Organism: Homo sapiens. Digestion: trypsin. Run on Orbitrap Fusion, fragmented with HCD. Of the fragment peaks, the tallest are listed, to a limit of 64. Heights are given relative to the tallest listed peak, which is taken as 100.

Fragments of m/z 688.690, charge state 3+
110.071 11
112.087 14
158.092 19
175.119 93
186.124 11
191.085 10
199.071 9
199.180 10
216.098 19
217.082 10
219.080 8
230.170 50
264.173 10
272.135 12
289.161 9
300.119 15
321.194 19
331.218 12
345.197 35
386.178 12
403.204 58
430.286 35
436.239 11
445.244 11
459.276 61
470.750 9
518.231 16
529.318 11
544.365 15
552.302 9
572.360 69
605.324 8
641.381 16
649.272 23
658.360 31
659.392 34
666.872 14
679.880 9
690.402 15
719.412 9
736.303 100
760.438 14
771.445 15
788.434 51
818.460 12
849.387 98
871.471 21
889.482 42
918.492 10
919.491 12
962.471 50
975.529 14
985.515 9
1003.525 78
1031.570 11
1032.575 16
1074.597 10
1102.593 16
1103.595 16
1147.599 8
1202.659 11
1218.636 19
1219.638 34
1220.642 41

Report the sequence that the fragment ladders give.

Given a precursor m/z of 688.690 and a charge of 3+, the neutral mass equals 2063.048 Da.

With water plus a proton (19.018) as the starting point, the y ladder from the C-terminus reads:
y1 175.119: +156.101 = R
y2 289.161: +114.042 = N
y3 403.204: +114.043 = N
y4 518.231: +115.027 = D
y5 649.272: +131.041 = M
y6 736.303: +87.031 = S
y7 849.387: +113.084 = L/I
y8 962.471: +113.084 = L/I
Final y -> MH+: 1101.58 = an unassigned stretch

b ions in order from the N-terminus, measured from a proton (1.007):
b1 331.218: +330.211 = T with the terminal +229.16
b2 459.276: +128.058 = Q
b3 572.360: +113.084 = L/I
b4 659.392: +87.032 = S
b5 788.434: +129.042 = E
b6 889.482: +101.048 = T
b7 1003.525: +114.043 = N
b8 1102.593: +99.068 = V

With a calculated mass of 2063.052 Da, [TMT6plex]-TQISETNVILSMDNNR is the matched peptide. Note that the steps do not separate L from I.

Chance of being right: 0.99
Peak identities:
Imm-R-NH3	112.087
y1-NH3	158.092
y1	175.119
SM-CO internal	191.085
SE-H2O internal	199.071
TN internal	216.098
SE internal	217.082
SM internal	219.080
cleaved tag	230.170
y2-NH3	272.135
y2	289.161
b1	331.218
y3-NH3	386.178
y3	403.204
ILSM internal	445.244
b2	459.276
y4	518.231
a3	544.365
b3	572.360
b4-H2O	641.381
y5	649.272
b4	659.392
y6	736.303
a5	760.438
b5	788.434
y7	849.387
b6-H2O	871.471
b6	889.482
y8	962.471
a7	975.529
b7-H2O	985.515
b7	1003.525
a8	1074.597
b8	1102.593
b8 iso1	1103.595